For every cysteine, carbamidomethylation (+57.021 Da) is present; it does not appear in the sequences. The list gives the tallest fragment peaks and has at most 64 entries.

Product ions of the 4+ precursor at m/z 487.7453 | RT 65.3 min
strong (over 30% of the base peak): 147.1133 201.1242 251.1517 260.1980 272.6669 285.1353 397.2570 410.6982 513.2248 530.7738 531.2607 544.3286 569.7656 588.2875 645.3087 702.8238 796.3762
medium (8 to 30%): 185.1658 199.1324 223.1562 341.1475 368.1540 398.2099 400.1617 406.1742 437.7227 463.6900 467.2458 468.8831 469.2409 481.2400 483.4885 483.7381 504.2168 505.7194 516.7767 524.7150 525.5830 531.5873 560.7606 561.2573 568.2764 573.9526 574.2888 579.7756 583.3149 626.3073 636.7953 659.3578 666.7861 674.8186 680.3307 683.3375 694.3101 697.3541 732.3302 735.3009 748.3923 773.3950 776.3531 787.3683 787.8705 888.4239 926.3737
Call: DLKPENILVDNDFHIK + a calcium ion in place of two protons (+37.947 Da) (site open) (0.90)
Protein's organism: Homo sapiens
Matched peaks: 201.1242 a2; 588.2875 b10^2; 569.7656 y9^2; 397.2570 y3; 272.6669 y4^2; 513.2248 y8^2; 645.3087 b11^2; 544.3286 y4; 702.8238 b12^2; 796.3762 y13^2; 531.2607 y13^3; 147.1133 y1; 251.1517 internal HI; 285.1353 internal FH; 260.1980 y2; 561.2573 y9-17^2; 697.3541 b6; 223.1562 internal HI-28; 560.7606 y9-18^2; 787.8705 y13-17^2; 659.3578 y5; 504.2168 y8-18^2; 694.3101 b12-17^2; 199.1324 y3^2; 583.3149 b5; 341.1475 internal PEN; 574.2888 y14^3 isotope; 400.1617 internal DFH; 773.3950 y6; 483.4885 p-17^4; 636.7953 b11-17^2; 463.6900 y7^2; 680.3307 b6-17; 787.3683 y13-18^2; 573.9526 y14^3; 776.3531 b13^2; 626.3073 y10^2; 469.2409 internal KPEN; 683.3375 y11^2; 579.7756 b10-17^2; 483.7381 p-17^4 isotope; 674.8186 y11-17^2; 926.3737 y7

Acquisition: Organism: Homo sapiens. Conditions of this sample: strain: HEK293T; material: cells; genotype: overexpression of Flag-tagged human RIPK1; treatment: anti-Flag pull-down of Flag-RIPK1; extract: anti-Flag immunoprecipitate, in-gel tryptic digest. Digestion protease: trypsin. Recorded with HCD fragmentation (instrument: Orbitrap Fusion).